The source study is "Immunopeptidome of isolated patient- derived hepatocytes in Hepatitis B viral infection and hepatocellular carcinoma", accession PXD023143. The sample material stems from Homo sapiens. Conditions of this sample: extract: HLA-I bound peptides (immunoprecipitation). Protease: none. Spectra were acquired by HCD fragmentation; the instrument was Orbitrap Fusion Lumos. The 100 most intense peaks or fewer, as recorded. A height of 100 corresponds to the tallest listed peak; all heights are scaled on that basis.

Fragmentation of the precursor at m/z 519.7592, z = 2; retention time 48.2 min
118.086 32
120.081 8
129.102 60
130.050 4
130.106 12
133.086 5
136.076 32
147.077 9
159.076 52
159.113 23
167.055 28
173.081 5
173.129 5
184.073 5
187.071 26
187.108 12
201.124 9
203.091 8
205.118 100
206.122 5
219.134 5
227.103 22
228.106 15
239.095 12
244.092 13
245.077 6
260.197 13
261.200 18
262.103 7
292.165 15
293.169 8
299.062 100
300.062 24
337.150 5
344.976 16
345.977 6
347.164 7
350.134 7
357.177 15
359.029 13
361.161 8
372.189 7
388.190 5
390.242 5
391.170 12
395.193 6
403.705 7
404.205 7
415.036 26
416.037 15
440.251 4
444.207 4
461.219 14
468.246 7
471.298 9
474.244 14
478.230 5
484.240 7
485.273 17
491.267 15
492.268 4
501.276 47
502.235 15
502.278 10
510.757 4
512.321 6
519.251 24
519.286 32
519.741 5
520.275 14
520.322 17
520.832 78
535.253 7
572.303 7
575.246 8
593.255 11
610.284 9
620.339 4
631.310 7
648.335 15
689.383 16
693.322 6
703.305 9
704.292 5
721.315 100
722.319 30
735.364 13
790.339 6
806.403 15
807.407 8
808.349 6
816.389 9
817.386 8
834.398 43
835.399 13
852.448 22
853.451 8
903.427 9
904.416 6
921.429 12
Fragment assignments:
118.09: y1 +V
205.12: y2 +S
689.38: y6
852.45: y7 +Y
187.07: b2 +DA
350.13: b3 +Y
478.23: b4 +K
593.26: b5 +D
721.32: b6 +Q
361.16: b6^2+
834.40: b7 +I
921.43: b8 +S
461.22: b8^2+
187.11: y2-H2O
575.25: b5-H2O
703.31: b6-H2O
704.29: b6-NH3
816.39: b7-H2O
903.43: b8-H2O
159.08: a2
693.32: a6
806.40: a7
510.76: p-H2O^2+
173.13: int. IS-CO
201.12: int. IS
244.09: int. DQ
292.17: int. YK
357.18: int. DQI
372.19: int. KDQ
444.21: int. DQIS
485.27: int. KDQI
535.25: int. YKDQ
136.08: Y immonium
206.12: y2 M+1
722.32: b6 M+1
807.41: a7 M+1
817.39: b7-H2O M+1
835.40: b7 M+1
853.45: y7 M+1
Putative peptide: DAYKDQISV
Match probability: 0.99
Theoretical neutral mass: 1037.5029 Da | Precursor mass error: +0.9 ppm | Matched intensity: 44% | Cleavages seen: 7 of 8 | From protein: C-Jun-amino-terminal kinase-interacting protein 4 (SPAG9, O60271) | Residues: 942-950 | Species: Homo sapiens | Order not shown by the fragments: D1-A2